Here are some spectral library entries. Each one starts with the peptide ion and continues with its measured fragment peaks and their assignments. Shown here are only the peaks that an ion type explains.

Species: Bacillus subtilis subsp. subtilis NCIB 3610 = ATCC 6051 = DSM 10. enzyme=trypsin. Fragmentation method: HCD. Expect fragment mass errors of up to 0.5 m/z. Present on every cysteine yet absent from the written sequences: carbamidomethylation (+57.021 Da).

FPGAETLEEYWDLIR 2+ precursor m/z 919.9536
* 217.13 [54] a_2
* 245.15 [37] b_2
* 271.15 [18] y_2-NH3
* 288.18 [18] y_2
* 302.06 [50] b_3
* 345.11 [42] a_4
* 355.09 [70] b_4-H2O
* 356.12 [23] b_4-H2O isotope
* 373.17 [31] b_4
* 401.26 [83] y_3
* 474.12 [24] a_5
* 484.21 [23] b_5-H2O
* 502.19 [31] b_5
* 516.20 [31] y_4
* 698.27 [16] b_7-H2O
* 702.28 [40] y_5
* 846.47 [92] y_14^2+
* 865.56 [50] y_6
* 911.00 [32] parent-H2O^2+
* 994.42 [55] y_7
* 995.48 [22] y_7 isotope
* 1123.48 [100] y_8
* 1137.46 [17] b_10
Probability correct: 99%

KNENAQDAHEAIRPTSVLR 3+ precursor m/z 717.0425
* 226.18 [17] b_2-NH3
* 243.08 [11] b_2
* 271.15 [10] y_2-NH3
* 354.11 [7] b_3-H2O
* 489.14 [9] y_13^3+
* 507.03 [22] y_9^2+
* 640.33 [12] y_11^2+
* 666.52 [7] y_12-H2O^2+
* 672.29 [13] y_6
* 675.71 [100] y_12^2+
* 733.21 [36] y_13^2+
* 797.31 [35] y_14^2+
* 811.48 [9] y_7-NH3
* 832.87 [44] y_15^2+
* 880.61 [6] y_16-H2O^2+
* 889.88 [51] y_16^2+
* 954.41 [46] y_17^2+
Probability correct: 99%

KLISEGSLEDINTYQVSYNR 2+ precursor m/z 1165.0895
* 242.14 [20] b_2
* 289.09 [34] y_2
* 337.25 [41] b_3-H2O
* 355.26 [68] b_3
* 356.14 [9] b_3 isotope
* 424.15 [17] b_4-H2O
* 442.20 [23] b_4
* 452.17 [32] y_3
* 453.19 [9] y_3 isotope
* 539.13 [100] y_4
* 540.01 [14] y_4 isotope
* 543.29 [12] a_5
* 571.28 [58] b_5
* 628.24 [26] b_6
* 638.22 [48] y_5
* 697.32 [21] b_7-H2O
* 766.29 [33] y_6
* 800.37 [8] a_8
* 828.35 [17] b_8
* 929.38 [57] y_7
* 930.37 [13] y_7 isotope
* 939.44 [8] b_9-H2O
* 957.33 [23] b_9
* 1030.36 [25] y_8
* 1031.39 [9] y_8 isotope
* 1044.47 [12] y_18^2+ or a_10
* 1072.51 [41] b_10
* 1073.52 [16] b_10 isotope
* 1127.43 [15] y_9-NH3
* 1144.43 [96] y_9
* 1145.45 [25] y_9 isotope
* 1156.06 [39] parent-H2O^2+
* 1156.91 [53] parent-NH3^2+
* 1185.68 [14] b_11
Probability correct: 99%

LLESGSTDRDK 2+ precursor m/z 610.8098
* 227.15 [78] b_2
* 262.18 [3] y_2
* 328.27 [3] a_3
* 356.15 [16] b_3
* 389.77 [5] y_7^2+
* 418.25 [22] y_3
* 419.17 [3] y_3 isotope
* 433.37 [17] y_8^2+
* 443.26 [5] b_4
* 497.81 [46] y_9^2+
* 533.23 [7] y_4
* 554.41 [41] y_10^2+
* 601.93 [14] parent-H2O^2+
* 634.28 [13] y_5
* 635.13 [3] y_5 isotope
* 721.26 [15] y_6
* 722.26 [4] y_6 isotope
* 778.51 [46] y_7
* 847.34 [11] y_8-H2O
* 848.44 [15] y_8-NH3
* 865.31 [76] y_8
* 866.49 [37] y_8 isotope
* 994.39 [100] y_9
* 995.43 [32] y_9 isotope
* 1107.59 [11] y_10
* 1108.69 [4] y_10 isotope
Probability correct: 99%